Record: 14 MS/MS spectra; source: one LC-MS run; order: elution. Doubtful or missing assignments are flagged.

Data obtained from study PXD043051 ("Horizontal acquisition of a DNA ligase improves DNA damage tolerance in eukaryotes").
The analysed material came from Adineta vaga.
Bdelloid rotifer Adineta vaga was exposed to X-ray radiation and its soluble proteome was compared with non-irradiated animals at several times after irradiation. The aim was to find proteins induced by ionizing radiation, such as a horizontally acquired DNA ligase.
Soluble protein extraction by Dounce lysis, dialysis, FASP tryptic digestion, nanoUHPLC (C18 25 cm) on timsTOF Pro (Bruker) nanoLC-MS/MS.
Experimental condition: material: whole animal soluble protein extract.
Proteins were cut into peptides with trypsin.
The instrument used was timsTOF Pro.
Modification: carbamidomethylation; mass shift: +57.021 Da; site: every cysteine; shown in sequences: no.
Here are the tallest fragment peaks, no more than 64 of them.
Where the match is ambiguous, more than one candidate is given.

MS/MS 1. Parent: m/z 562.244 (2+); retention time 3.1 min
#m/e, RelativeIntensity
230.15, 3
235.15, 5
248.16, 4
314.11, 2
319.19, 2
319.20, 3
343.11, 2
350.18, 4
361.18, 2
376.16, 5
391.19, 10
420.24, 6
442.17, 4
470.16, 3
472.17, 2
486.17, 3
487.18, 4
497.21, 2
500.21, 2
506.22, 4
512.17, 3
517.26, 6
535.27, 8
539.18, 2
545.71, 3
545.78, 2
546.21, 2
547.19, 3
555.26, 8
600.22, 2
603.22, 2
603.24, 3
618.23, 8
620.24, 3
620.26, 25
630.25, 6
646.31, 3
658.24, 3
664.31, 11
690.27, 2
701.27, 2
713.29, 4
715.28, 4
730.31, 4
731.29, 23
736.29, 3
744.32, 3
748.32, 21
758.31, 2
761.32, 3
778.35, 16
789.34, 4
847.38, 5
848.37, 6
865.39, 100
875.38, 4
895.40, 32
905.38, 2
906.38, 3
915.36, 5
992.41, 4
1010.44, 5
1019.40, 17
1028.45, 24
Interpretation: NNFQNDSER, 95%
Molecular formula: C44H66N16O19
Ion assignments:
376.16 b_3
391.19 y_3
506.22 y_4
603.24 y_5-NH3
620.26 y_5
715.28 b_6-H2O
730.31 y_6-H2O
731.29 y_6-NH3
748.32 y_6
895.40 y_7
992.41 y_8-NH3

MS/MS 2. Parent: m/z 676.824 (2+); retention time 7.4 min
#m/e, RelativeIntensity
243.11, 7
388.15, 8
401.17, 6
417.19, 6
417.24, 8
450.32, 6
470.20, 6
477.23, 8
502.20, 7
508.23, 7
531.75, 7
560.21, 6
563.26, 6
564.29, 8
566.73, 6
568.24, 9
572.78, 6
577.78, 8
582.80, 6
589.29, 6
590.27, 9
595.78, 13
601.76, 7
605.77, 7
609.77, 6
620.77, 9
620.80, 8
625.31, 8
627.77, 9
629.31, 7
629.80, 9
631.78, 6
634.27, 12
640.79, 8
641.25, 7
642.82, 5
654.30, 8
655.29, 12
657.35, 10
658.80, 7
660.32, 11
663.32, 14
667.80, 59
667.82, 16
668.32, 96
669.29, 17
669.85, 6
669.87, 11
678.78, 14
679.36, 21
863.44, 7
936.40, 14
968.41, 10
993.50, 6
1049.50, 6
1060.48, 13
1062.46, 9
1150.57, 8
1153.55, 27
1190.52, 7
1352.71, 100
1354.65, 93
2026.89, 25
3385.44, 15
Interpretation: QASLYRDENEK, 60%
Ion assignments:
477.23 y_7++
634.27 y_5
667.82 precursor-H2O++
668.32 precursor-NH3++
936.40 y_7-NH3
1049.50 y_8-NH3
1060.48 b_9-NH3
1153.55 y_9

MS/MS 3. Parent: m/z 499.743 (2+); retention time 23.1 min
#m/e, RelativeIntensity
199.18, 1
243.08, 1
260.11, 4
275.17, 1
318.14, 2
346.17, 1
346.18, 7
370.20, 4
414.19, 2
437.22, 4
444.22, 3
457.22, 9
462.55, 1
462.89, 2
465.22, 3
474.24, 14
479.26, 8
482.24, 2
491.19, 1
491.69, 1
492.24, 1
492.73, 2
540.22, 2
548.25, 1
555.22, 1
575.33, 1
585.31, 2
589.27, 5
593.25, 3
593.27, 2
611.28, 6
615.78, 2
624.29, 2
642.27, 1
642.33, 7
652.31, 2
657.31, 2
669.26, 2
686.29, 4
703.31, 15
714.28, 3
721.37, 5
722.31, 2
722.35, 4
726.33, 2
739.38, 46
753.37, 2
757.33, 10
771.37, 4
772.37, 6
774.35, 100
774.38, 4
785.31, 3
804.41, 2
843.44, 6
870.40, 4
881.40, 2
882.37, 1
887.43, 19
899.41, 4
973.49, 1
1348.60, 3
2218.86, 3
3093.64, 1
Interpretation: VCPYGFQK, 90%
Molecular formula: C46H67N11O12S
Ion assignments:
260.11 b_2
275.17 y_2
318.14 PYG internal
370.20 y_6++
465.22 PYGF internal
479.26 y_4
642.33 y_5
722.35 y_6-NH3
739.38 y_6
899.41 y_7

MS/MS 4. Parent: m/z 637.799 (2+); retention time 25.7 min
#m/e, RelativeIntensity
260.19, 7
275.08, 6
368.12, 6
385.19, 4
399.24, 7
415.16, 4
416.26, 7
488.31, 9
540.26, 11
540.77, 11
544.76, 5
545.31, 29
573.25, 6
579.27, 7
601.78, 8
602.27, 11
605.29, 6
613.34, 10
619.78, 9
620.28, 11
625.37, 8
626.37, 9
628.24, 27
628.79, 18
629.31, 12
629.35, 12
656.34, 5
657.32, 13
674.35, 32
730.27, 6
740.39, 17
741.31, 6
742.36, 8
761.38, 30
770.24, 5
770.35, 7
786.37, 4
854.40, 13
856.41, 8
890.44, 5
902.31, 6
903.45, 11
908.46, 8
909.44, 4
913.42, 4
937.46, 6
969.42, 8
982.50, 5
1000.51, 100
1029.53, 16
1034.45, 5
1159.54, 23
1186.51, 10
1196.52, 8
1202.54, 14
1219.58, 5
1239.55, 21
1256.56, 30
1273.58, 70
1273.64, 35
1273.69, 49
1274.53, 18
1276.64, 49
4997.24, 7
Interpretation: NCPYDHEVLK, 95%
Molecular formula: C55H83N15O18S
Ion assignments:
260.19 y_2
275.08 b_2
488.31 y_4
625.37 y_5
628.79 precursor-H2O++
740.39 y_6
770.24 b_6-NH3
903.45 y_7
982.50 y_8-H2O
1000.51 y_8

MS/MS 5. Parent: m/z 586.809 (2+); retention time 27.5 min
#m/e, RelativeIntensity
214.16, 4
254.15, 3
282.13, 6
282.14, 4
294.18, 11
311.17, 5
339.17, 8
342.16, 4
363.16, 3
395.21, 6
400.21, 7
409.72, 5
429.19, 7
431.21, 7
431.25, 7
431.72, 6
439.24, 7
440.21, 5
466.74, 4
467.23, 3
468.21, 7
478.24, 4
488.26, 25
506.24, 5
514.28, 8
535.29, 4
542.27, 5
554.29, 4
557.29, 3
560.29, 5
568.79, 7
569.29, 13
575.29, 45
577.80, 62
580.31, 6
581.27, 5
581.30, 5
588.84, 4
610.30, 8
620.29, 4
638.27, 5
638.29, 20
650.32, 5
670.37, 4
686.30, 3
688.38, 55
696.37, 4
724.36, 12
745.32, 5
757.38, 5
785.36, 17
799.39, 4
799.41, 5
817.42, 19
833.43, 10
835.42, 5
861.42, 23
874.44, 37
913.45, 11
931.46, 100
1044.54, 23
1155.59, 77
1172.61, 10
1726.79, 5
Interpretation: QLGGELSGHFK, 99%
Molecular formula: C52H81N15O16
Ion assignments:
214.16 a_2
282.14 b_3-NH3
294.18 y_2
339.17 b_4-NH3
342.16 GHF internal
395.21 LSGH internal
429.19 SGHF internal
431.21 b_9-H2O++
468.21 b_5-NH3
488.26 y_4
575.29 y_5
577.80 precursor-H2O++
580.31 b_6-H2O
581.30 b_6-NH3
670.37 y_6-H2O
688.38 y_6
724.36 b_8-H2O
799.41 y_7-H2O
817.42 y_7
861.42 b_9-H2O
874.44 y_8
913.45 y_9-H2O
931.46 y_9
1044.54 y_10

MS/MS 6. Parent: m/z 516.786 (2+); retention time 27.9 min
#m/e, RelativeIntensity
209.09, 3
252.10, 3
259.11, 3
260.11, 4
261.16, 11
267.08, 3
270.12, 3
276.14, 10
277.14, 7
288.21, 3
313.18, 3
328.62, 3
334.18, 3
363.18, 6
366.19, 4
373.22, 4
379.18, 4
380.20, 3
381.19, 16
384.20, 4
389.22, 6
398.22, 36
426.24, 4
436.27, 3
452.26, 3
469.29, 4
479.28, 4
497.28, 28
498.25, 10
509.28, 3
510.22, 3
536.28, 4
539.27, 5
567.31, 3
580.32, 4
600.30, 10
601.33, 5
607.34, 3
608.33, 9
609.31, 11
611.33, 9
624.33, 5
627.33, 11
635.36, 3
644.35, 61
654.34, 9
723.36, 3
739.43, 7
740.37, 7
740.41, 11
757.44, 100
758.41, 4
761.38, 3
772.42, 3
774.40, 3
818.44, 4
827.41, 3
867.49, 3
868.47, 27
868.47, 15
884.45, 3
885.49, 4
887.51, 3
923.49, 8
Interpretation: none found

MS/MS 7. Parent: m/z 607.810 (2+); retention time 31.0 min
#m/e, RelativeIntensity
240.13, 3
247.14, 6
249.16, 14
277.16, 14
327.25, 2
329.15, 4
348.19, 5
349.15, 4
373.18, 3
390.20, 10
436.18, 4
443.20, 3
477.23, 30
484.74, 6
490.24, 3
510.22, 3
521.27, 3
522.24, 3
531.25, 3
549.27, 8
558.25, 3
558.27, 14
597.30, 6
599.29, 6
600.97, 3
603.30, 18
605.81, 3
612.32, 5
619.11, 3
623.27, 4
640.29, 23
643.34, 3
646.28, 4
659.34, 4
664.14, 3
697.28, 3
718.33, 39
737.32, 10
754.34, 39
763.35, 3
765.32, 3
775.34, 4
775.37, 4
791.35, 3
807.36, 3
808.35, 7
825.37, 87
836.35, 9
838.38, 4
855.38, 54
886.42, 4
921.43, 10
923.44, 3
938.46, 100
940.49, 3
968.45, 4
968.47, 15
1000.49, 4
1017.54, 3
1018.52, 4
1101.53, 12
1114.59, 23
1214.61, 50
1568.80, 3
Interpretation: VFIHDWNQR, 85%
Molecular formula: C56H79N17O14
Ion assignments:
247.14 b_2
484.74 y_7++
549.27 y_8-H2O++
558.27 y_8++
599.29 precursor-NH3++
603.30 y_4
612.32 b_5
718.33 y_5
855.38 y_6
968.47 y_7
1214.61 precursor

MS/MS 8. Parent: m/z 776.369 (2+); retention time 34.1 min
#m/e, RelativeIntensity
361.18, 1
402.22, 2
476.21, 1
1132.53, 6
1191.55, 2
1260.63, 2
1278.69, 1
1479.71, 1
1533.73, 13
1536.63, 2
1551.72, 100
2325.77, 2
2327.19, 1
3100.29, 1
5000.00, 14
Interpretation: RGPGLYMVSDDGER, 60%
Ion assignments:
361.18 y_3
476.21 y_4
1191.55 b_11
1551.72 precursor

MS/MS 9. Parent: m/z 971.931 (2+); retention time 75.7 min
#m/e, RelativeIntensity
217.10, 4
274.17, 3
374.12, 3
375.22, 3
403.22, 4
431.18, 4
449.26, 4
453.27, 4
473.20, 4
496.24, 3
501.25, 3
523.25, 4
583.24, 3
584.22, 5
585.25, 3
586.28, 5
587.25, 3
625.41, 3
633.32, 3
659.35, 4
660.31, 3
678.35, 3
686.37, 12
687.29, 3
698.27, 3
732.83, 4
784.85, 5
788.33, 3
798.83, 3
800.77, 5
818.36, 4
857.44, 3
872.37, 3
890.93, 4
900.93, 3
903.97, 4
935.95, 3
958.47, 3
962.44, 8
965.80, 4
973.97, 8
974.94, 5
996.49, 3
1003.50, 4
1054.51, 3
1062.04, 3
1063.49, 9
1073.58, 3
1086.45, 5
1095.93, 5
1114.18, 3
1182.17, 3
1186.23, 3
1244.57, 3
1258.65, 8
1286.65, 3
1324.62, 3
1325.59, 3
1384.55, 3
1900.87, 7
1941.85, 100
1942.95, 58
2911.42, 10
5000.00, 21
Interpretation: SIDDTSNFDDFPDVDLK, 75%
Ion assignments:
375.22 y_3
431.18 b_4
523.25 y_9-H2O++
686.37 y_6
1063.49 y_9
1324.62 y_11

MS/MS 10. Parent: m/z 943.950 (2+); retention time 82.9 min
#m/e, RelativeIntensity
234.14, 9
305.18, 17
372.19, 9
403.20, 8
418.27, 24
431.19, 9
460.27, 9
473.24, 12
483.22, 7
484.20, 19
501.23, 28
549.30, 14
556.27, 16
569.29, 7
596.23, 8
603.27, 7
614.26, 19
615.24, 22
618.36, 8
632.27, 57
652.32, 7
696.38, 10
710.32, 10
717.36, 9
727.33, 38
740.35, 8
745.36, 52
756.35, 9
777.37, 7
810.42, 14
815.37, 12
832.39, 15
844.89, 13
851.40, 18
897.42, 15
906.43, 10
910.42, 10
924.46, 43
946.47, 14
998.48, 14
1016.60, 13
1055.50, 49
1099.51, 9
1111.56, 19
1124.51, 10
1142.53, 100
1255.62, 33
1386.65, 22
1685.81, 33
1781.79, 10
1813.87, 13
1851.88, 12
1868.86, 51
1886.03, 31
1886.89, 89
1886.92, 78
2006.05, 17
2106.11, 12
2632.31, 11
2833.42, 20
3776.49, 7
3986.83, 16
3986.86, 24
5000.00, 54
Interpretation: SNIGEM(ox)LSM(ox)NNFVLASK, 80%
Ion assignments:
234.14 y_2
305.18 y_3
372.19 b_4
418.27 y_4
473.24 a_5
483.22 b_5-H2O
484.20 b_5-NH3
501.23 b_5
1386.65 y_12
1685.81 y_15
1886.89 precursor

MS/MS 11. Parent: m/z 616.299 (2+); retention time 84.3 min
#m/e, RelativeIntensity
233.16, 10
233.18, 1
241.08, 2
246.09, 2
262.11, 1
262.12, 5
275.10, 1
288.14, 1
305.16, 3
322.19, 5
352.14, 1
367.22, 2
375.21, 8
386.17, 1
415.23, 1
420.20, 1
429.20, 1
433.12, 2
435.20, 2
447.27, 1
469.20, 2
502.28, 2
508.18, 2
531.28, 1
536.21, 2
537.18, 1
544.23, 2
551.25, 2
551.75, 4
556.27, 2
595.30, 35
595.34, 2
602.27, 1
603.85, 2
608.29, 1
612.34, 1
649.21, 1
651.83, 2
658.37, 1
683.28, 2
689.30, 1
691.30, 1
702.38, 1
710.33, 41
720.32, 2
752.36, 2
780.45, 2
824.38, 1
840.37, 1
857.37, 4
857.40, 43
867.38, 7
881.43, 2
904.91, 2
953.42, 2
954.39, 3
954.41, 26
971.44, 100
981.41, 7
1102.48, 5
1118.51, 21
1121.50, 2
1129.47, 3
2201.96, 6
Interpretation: LFNFDCLFR, 95%
Molecular formula: C58H82N14O14S
Ion assignments:
233.16 a_2
262.12 FN internal
305.16 y_2-NH3
322.19 y_2
375.21 b_3
420.20 y_6-H2O++
429.20 y_6++
537.18 NFDC internal
551.25 y_8-NH3++
595.30 y_4
710.33 y_5
840.37 y_6-NH3
857.40 y_6
953.42 y_7-H2O
954.41 y_7-NH3
971.44 y_7
1118.51 y_8

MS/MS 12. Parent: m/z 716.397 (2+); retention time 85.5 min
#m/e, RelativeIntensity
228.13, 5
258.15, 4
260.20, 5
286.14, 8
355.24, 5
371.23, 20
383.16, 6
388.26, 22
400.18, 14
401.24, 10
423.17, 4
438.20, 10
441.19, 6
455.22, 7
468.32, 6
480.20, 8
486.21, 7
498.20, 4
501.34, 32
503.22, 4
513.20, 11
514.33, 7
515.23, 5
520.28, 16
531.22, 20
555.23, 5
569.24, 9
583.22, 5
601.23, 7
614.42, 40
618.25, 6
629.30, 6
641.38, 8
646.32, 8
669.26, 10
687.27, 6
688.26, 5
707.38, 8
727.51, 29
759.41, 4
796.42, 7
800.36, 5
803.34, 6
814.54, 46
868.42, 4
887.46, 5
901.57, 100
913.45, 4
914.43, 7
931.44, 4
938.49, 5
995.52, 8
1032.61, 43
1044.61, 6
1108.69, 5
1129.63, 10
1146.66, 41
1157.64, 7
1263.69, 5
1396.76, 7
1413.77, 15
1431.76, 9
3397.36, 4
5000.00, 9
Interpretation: DTLNSSSLLIQIK, 90%
Molecular formula: C62H110N16O22
Ion assignments:
260.20 y_2
355.24 LIQ internal
371.23 y_3-NH3
388.26 y_3
401.24 SSLL internal
468.32 LLIQ internal
501.34 y_4
614.42 y_5
727.51 y_6
814.54 y_7
901.57 y_8

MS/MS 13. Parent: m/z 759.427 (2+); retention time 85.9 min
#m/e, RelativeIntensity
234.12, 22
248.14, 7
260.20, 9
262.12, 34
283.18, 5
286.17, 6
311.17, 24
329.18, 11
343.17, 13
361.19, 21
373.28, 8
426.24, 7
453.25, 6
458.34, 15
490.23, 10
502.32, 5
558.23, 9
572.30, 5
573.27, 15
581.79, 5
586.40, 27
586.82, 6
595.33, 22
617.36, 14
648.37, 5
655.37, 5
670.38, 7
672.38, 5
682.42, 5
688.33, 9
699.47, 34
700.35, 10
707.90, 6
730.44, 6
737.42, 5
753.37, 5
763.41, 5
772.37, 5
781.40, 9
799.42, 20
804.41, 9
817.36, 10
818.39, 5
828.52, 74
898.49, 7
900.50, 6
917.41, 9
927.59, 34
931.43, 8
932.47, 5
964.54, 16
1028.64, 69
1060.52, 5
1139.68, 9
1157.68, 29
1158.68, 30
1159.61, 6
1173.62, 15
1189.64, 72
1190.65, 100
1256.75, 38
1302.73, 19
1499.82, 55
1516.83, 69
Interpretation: QSIPQSFIDELIK, 90%
Molecular formula: C69H112N16O22
Ion assignments:
260.20 y_2
311.17 b_3-H2O
329.18 b_3
373.28 y_3
426.24 b_4
502.32 y_4
586.82 y_10-NH3++
595.33 y_10++
617.36 y_5
730.44 y_6
964.54 y_8
1189.64 y_10
1190.65 y_10 M+1
1302.73 y_11

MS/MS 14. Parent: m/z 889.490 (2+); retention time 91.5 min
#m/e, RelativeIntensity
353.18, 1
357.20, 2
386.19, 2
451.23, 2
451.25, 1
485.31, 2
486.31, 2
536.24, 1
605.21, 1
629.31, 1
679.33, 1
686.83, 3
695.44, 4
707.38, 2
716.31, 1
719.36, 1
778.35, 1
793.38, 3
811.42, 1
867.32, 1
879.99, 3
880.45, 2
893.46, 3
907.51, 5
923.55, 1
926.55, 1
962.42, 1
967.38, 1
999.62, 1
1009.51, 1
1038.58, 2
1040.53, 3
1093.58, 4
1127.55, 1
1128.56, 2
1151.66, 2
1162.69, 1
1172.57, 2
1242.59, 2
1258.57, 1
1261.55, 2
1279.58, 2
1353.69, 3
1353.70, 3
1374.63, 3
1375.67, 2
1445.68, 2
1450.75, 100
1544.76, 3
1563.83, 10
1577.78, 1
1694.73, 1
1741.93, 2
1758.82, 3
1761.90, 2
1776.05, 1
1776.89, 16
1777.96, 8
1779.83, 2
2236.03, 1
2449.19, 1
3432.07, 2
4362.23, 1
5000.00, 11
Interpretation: TILPPYWSLGFQLSR, 90%
Molecular formula: C86H128N20O21
Ion assignments:
707.38 y_6
907.51 y_8
1093.58 y_9
1353.70 y_11
1450.75 y_12
1563.83 y_13
1777.96 precursor